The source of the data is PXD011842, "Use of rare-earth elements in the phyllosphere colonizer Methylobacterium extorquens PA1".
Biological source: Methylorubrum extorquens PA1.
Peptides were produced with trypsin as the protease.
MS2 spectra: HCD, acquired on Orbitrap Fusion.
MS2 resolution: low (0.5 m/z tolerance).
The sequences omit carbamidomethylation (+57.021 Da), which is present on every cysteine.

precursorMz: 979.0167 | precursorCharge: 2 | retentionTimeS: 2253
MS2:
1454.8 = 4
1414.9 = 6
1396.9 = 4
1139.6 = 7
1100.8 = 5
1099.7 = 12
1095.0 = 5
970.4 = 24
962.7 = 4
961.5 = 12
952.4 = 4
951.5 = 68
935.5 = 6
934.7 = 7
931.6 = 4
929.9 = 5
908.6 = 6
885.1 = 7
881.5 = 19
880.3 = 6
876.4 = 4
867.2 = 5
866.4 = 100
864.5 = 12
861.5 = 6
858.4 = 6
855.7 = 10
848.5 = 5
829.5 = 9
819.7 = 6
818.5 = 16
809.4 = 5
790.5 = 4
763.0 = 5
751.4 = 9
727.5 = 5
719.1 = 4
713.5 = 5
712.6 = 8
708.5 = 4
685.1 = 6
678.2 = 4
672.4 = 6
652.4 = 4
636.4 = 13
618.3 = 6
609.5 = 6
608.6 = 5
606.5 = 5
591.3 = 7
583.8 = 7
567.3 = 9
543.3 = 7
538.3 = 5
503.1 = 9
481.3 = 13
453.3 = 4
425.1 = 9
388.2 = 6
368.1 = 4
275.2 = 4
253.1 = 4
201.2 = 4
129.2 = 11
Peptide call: VAEKDGGNSPAISLDDIKK (confidence 0.99)
Modified residues: none; Elemental formula: C83H141N23O31; Theoretical neutral mass: 1956.0164 Da; Error: +1.3 ppm; Backbone bonds with an ion: 9 of 18; Protein: Transketolase (tkt, A0AAX3WE77); Position in protein: 92-110; Protein's organism: Methylorubrum extorquens; Neutral mass: 1956.019 Da; Stretches of unproven order: V1-E3, K4-D5, G6-S9, P10-A11, S13-L14
What each peak is: 129.2 is y1-H2O; 275.2 is y2; 388.2 is y3; 543.3 is b5; 618.3 is y5; 818.5 is y7; 829.5 is y16++; 858.4 is b9; 931.6 is y8; 970.4 is prec-H2O++; 1099.7 is y10; 1100.8 is y10 isotope; 1139.6 is b12; 1396.9 is y14-H2O; 1414.9 is y14; 1454.8 is b15